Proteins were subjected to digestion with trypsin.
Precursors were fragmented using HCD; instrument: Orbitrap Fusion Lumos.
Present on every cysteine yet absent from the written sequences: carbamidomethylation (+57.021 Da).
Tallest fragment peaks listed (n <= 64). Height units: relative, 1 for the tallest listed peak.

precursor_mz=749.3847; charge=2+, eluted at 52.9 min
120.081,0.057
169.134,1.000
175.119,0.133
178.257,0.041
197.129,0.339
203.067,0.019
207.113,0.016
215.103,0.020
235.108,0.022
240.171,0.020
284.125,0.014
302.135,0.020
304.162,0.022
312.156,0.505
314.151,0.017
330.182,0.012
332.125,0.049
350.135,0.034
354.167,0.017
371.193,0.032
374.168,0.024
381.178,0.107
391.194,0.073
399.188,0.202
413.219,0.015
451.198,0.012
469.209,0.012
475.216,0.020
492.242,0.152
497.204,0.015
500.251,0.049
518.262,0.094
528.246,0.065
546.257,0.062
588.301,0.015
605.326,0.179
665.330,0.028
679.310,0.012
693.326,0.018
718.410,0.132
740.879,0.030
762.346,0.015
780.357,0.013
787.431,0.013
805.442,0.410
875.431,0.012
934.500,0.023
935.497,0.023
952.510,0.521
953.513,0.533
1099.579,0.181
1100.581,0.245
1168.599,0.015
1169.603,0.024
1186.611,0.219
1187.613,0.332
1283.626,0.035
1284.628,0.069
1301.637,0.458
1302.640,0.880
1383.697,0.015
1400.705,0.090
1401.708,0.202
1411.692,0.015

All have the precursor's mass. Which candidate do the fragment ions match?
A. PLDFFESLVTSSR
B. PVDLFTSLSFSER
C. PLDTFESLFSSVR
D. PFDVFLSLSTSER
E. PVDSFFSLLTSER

It's E: PVDSFFSLLTSER. A count of matched b and y ions gives 2 for A, 8 for B, 2 for C, 5 for D and 18 for E.

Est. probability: 99%
Peak assignments:
- 120.08: Imm-F
- 169.13: a2
- 175.12: y1
- 197.13: b2
- 203.07: int(DS)
- 207.11: int(SF-CO)
- 215.10: int(VD)
- 235.11: int(SF)
- 284.13: int(VDS-H2O)
- 302.14: int(VDS)
- 304.16: y2
- 312.16: b3
- 332.13: int(DSF-H2O)
- 350.14: int(DSF)
- 371.19: a4
- 374.17: y3-NH3
- 381.18: b4-H2O
- 391.19: y3
- 399.19: b4
- 469.21: int(SFFS)
- 475.22: y4-NH3
- 492.24: y4
- 497.20: int(DSFF)
- 518.26: a5
- 528.25: b5-H2O
- 546.26: b5
- 588.30: y5-NH3
- 605.33: y5
- 665.33: a6
- 693.33: b6
- 718.41: y6
- 762.35: b7-H2O
- 780.36: b7
- 787.43: y7-H2O
- 805.44: y7
- 875.43: b8-H2O
- 934.50: y8-H2O
- 935.50: y8-H2O isotope
- 952.51: y8
- 953.51: y8 isotope
- 1099.58: y9
- 1100.58: y9 isotope
- 1168.60: y10-H2O
- 1186.61: y10
- 1283.63: y11-H2O
- 1301.64: y11
- 1400.71: y12